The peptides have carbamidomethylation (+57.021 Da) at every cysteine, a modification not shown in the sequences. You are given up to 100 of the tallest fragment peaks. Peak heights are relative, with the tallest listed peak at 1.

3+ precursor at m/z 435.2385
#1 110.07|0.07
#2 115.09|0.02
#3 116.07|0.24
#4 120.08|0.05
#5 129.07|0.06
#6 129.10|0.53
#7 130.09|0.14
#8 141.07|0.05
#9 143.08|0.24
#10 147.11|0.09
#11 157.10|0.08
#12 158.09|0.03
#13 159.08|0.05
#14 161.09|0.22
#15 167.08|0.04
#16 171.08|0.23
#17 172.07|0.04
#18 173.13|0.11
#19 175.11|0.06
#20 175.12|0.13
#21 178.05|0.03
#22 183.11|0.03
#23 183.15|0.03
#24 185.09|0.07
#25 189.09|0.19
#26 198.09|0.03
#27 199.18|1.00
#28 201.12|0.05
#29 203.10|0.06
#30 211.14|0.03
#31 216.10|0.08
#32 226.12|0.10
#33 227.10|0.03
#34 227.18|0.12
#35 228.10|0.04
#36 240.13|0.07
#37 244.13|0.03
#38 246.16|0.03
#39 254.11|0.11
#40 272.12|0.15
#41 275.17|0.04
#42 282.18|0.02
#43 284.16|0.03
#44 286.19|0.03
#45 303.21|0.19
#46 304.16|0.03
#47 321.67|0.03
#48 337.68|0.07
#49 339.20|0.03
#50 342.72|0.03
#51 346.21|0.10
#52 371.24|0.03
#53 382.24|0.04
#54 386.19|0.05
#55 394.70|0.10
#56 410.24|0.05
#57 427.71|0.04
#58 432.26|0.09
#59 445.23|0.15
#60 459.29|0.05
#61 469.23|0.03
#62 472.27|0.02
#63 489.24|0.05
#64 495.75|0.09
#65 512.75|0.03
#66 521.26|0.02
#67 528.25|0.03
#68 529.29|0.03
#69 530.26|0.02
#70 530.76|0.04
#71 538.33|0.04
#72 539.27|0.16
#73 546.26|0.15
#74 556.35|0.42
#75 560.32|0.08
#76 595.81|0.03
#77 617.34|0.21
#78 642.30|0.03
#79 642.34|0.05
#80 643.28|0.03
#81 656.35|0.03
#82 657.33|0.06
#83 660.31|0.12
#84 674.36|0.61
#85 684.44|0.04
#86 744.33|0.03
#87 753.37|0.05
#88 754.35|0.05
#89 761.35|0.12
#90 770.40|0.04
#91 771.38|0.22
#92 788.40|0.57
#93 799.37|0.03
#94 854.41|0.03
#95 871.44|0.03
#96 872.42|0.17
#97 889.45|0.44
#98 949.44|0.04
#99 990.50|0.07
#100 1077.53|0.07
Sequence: IISTTNGGQERK, probability 0.99
PTMs: none
Theoretical neutral mass: 1302.6892 Da
Precursor error: +3.4 ppm
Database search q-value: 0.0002
Protein: Amine oxidase [flavin-containing] B (Maob, Q8BW75)
Residues: 198-209
Taxon: Mus musculus
Ion assignments: 129.10 is y1-H2O | 130.09 is y1-NH3 | 147.11 is y1 | 161.09 is internal ST-CO | 171.08 is internal ST-H2O | 172.07 is internal NG | 173.13 is internal IS-CO | 175.11 is internal TT-CO | 183.11 is internal IS-H2O | 185.09 is internal TT-H2O | 189.09 is internal ST | 198.09 is internal TN-H2O | 199.18 is a2 | 201.12 is internal IS | 203.10 is internal TT | 216.10 is internal TN | 227.18 is b2 | 286.19 is y2-NH3 | 303.21 is y2 | 337.68 is y6²⁺ | 386.19 is y7-NH3²⁺ | 394.70 is y7²⁺ | 432.26 is y3 | 445.23 is y8²⁺ | 495.75 is y9²⁺ | 530.26 is y10-H2O²⁺ | 530.76 is y10-NH3²⁺ | 539.27 is y10²⁺ | 560.32 is y4 | 595.81 is y11²⁺ | 617.34 is y5 | 656.35 is y6-H2O | 657.33 is y6-NH3 | 674.36 is y6 | 770.40 is y7-H2O | 771.38 is y7-NH3 | 788.40 is y7 | 871.44 is y8-H2O | 872.42 is y8-NH3 | 889.45 is y8 | 990.50 is y9 | 1077.53 is y10

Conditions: The biological source of the sample is Mus musculus. Conditions of this sample: strain: C57BL/6J; material: isolated lung alveolar type 2 cells; genotype: wild type (WT/CreERT). Digested with trypsin. Acquired on Q Exactive HF with HCD.